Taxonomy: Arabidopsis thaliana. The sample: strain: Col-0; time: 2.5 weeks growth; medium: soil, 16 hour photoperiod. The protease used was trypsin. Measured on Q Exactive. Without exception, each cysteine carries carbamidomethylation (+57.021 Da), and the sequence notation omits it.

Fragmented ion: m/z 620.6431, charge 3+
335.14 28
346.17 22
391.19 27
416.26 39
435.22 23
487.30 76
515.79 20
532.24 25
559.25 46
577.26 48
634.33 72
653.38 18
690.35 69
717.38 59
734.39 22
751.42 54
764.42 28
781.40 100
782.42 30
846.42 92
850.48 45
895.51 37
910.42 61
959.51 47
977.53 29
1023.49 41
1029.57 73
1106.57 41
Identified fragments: 416.26 -> y3 +QIR; 487.30 -> y4 +A; 634.33 -> y5 +M[Oxidation]; 391.19 -> y6 2+ +M[Oxidation]; 910.42 -> y7 +E; 1023.49 -> y8 +L; 577.26 -> b5; 690.35 -> b6 +L; 717.38 -> y6-CH4SO; 846.42 -> y7-CH4SO; 1106.57 -> y9-CH4SO; 559.25 -> b5-H2O; 335.14 -> internal GYN
Match: LEGYNLFLEM[Oxidation]M[Oxidation]AQIR
Probability: 99%
Modifications: oxidation on M10 and oxidation on M11; Elemental formula: C82H130N20O25S2; Error: +6.3 ppm; Bonds covered: 8 of 14; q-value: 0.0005; Neutral mass: 1858.907 Da